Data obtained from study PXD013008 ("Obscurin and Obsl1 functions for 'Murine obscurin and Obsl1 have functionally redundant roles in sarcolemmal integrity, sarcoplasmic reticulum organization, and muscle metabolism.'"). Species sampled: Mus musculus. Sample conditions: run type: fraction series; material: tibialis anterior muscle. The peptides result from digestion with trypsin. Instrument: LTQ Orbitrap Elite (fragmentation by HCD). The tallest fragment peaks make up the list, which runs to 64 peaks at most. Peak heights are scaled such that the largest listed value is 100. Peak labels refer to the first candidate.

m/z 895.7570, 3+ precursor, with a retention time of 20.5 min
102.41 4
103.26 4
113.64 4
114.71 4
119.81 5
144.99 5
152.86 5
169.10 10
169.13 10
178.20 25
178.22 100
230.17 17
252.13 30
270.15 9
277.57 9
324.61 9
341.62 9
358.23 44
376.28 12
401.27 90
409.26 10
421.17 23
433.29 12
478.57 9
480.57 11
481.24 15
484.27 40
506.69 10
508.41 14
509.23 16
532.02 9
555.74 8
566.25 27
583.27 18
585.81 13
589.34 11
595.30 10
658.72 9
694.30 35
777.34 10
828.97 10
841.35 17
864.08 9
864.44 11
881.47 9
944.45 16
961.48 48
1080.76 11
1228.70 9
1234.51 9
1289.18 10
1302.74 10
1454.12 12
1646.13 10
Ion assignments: 595.30: y(5) | 864.44: y(8) | 961.48: y(9) | 481.24: y(9)²⁺ | 358.23: b(1) | 509.23: b(2) | 566.25: b(3) | 694.30: b(4) | 841.35: b(5) | 944.45: y(9)-NH3 | 777.34: b(5)-CH4SO | 252.13: internal PAT-H2O | 270.15: internal PAT | 230.17: tag ion
Best candidate: [+229.1629]-QC[+47.9847]GQM[+15.9949]PATATTAAAQPPTAHGPER, low, 40%; or something else, low, 60%